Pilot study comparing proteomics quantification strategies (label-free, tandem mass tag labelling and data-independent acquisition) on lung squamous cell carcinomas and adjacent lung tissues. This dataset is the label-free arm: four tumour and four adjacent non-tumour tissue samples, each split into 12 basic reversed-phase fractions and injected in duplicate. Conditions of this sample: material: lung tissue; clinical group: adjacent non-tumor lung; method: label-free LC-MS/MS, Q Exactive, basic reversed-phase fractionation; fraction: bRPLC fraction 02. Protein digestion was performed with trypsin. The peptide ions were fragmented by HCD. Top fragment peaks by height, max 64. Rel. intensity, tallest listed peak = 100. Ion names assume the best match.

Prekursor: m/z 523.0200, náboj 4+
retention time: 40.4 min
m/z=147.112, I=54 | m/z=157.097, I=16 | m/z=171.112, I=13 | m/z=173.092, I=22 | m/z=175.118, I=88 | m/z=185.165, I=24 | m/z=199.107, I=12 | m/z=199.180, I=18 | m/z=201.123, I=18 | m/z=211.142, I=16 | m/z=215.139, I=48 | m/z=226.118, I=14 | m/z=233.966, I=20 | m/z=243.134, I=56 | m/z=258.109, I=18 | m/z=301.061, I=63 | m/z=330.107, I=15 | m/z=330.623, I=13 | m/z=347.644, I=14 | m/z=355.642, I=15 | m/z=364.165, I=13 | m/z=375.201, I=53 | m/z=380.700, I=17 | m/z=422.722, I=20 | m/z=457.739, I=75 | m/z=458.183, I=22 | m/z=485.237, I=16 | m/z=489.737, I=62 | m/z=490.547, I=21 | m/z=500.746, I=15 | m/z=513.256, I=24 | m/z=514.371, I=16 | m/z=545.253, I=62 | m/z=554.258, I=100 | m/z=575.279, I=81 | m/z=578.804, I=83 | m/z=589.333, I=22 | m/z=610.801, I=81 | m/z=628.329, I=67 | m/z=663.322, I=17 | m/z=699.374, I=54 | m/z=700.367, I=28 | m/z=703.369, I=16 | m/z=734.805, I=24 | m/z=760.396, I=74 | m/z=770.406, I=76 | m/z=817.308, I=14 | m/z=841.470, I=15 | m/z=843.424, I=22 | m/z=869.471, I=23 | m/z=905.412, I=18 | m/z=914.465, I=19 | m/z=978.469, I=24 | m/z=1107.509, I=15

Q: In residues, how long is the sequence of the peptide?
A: It has 20 residues.

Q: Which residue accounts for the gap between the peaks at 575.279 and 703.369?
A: The peaks are 128.090 apart, matching lysine (K) with residue mass 128.095.

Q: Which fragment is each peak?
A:
175.118 → y1 +R
375.201 → y3 +AE
575.279 → y5 +AE
703.369 → y6 +K
760.396 → y7 +G
380.700 → y7 2+
978.469 → y9 +AM[+15.9949]
489.737 → y9 2+
1107.509 → y10 +E
554.258 → y10 2+
610.801 → y11 2+ +I
628.329 → b6
699.374 → b7 +A
770.406 → b8 +A
869.471 → b9 +V
914.465 → y9-CH4SO
457.739 → y9-CH4SO 2+
545.253 → y10-H2O 2+
578.804 → y11-CH4SO 2+
171.112 → int. IG
215.139 → int. IE-CO
243.134 → int. IE
258.109 → int. GEA

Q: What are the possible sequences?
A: KIGEAEAAVIEAM[+15.9949]GKAEAER (very high)

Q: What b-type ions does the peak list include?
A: b6, b7, b8 and b9.